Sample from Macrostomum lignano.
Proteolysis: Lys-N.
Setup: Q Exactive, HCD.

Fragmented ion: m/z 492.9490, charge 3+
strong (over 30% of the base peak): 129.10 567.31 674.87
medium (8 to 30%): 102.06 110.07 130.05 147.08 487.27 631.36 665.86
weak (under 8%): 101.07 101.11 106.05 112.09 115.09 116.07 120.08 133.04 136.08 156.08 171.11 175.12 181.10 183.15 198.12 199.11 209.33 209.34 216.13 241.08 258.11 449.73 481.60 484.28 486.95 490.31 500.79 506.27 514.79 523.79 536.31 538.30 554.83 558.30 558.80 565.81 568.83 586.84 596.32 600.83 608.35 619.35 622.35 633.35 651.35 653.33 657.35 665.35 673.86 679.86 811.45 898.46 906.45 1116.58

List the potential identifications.
#1 KSKPINRDRYIS: 99%

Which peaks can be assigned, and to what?
101.11 a1, 106.05 y1, 112.09 imm. R-NH3, 136.08 imm. Y, 198.12 b2-H2O, 199.11 b2-NH3, 216.13 b2, 486.95 parent-H2O(3+), 487.27 parent-NH3(3+), 538.30 y4, 558.30 y9-H2O(2+), 558.80 y9-NH3(2+), 567.31 y9(2+), 596.32 internal PINRD, 622.35 y10-H2O(2+), 631.36 y10(2+), 653.33 y5, 665.86 y11-H2O(2+), 674.87 y11(2+), 906.45 y7-NH3, 1116.58 y9-NH3